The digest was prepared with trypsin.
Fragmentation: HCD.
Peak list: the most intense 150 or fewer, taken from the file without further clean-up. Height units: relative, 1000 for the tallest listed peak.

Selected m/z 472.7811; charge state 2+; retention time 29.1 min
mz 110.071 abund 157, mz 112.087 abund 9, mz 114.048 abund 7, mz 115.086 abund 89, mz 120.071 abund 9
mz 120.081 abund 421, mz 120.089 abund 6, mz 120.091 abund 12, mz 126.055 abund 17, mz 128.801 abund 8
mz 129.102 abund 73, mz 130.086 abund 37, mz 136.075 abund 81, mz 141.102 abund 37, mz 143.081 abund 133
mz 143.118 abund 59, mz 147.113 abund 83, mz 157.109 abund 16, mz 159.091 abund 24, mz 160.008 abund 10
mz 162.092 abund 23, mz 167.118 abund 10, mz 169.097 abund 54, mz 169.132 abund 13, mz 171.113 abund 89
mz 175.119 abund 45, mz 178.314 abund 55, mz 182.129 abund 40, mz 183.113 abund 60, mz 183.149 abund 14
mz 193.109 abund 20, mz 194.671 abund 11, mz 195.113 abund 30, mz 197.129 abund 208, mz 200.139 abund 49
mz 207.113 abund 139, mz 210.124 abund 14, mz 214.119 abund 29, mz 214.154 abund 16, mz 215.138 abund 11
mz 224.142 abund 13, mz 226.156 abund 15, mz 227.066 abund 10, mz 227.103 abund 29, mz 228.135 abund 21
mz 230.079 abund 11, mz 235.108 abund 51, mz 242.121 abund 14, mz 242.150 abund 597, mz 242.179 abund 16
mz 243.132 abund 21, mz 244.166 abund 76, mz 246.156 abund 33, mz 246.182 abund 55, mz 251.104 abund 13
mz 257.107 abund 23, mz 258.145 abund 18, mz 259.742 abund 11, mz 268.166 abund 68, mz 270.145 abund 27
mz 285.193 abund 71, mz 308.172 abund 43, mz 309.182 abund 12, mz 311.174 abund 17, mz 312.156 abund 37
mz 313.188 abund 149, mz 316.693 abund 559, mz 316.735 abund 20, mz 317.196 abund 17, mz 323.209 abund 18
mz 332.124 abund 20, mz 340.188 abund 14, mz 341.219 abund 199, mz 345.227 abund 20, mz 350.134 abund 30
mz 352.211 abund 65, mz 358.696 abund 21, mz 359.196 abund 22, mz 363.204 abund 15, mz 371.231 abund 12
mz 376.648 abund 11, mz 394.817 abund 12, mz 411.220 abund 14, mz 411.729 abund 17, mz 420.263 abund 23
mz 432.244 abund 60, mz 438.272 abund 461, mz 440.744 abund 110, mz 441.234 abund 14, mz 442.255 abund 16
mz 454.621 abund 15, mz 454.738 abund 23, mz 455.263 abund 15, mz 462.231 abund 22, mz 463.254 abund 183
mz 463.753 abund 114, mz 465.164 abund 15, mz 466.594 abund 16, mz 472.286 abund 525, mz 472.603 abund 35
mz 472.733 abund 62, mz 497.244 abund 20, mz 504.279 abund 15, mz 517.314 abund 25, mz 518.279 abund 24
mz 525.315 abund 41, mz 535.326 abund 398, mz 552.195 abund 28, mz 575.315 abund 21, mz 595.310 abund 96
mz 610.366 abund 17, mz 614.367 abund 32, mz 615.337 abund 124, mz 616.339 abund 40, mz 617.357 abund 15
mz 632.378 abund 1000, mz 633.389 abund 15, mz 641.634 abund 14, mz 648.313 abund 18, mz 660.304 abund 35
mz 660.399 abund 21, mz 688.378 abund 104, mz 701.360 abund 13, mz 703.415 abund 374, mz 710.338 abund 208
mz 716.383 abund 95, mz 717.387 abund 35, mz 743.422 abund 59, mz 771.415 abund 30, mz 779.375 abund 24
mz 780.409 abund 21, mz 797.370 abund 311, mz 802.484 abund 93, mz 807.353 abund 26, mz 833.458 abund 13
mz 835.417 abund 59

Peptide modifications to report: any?
The answer is no.

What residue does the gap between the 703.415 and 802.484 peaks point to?
The gap amounts to 99.069; the matching residue is valine (V) at residue mass 99.068.

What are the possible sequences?
AAVAPPPPPK (very strong, 99%)

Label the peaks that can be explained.
- y6+, 632.38
- b3+, 242.15
- y6++, 316.69
- y4+, 438.27
- y5+, 535.33
- y7+, 703.42
- y3+, 341.22
- b4+, 313.19
- b2+, 143.08
- y8+, 802.48
- int AV, 171.11
- a2+, 115.09
- y1+, 147.11
- y2+, 244.17
- y1-H2O+, 129.10
- a4+, 285.19
- y5++, 268.17
- y7++, 352.21
- int AV-CO, 143.12
- int AP, 169.10
- y1-NH3+, 130.09
- int AP-CO, 141.10
- int PP, 195.11
- y4-H2O+, 420.26
- y3-H2O+, 323.21
- y6++ iso1, 317.20
- a3+, 214.15
- int APPP, 363.20
- y2-H2O+, 226.16
- b3-H2O+, 224.14
- int PP-CO, 167.12